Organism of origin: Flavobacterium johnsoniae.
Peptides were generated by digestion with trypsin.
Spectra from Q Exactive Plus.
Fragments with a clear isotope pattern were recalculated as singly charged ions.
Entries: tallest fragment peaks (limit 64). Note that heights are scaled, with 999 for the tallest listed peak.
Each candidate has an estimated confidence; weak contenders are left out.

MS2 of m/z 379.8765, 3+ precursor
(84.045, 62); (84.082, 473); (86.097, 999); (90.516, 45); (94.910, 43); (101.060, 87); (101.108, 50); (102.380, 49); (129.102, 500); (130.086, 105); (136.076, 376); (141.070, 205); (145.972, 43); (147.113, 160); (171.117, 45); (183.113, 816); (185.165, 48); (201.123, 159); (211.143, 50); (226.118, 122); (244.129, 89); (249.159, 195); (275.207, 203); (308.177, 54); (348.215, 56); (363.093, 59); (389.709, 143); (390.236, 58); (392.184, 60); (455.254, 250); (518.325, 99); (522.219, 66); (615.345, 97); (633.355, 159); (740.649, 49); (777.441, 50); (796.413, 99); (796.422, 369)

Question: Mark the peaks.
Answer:
m/z 147.113: y1
m/z 275.207: y2
m/z 390.236: y3
m/z 518.325: y4
m/z 633.355: y5
m/z 796.422: y6
m/z 455.254: y7^2+
m/z 129.102: y1-H2O
m/z 130.086: y1-NH3
m/z 615.345: y5-H2O
m/z 308.177: y5-H2O^2+
m/z 389.709: y6-H2O^2+
m/z 201.123: a2
m/z 244.129: internal-DK
m/z 392.184: internal-LYD
m/z 522.219: internal-YDKD
m/z 84.045: imm. E-H2O
m/z 84.082: imm. K-NH3
m/z 86.097: imm. L/I
m/z 101.108: imm. K
m/z 136.076: imm. Y

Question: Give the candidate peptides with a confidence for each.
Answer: EVLYDKDKK
Conf.: high, 99%

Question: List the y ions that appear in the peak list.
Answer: y1, y2, y3, y4, y5, y6 and y7.